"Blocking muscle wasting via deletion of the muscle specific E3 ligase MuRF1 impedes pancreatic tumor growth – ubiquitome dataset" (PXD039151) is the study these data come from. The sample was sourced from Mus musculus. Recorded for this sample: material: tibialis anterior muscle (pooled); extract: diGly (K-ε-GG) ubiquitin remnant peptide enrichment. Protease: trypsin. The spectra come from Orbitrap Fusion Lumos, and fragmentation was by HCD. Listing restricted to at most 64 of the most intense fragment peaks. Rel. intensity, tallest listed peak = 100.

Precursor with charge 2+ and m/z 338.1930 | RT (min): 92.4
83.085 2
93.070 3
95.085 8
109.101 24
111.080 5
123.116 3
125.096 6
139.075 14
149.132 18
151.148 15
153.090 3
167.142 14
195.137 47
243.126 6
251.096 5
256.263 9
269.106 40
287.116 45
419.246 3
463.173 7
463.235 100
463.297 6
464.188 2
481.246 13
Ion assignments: y5 (463.235)
Peptide matches:
#1 LVGGSSR, probability 0.60
#2 anything else, probability 0.40
Observed mass: 674.371 Da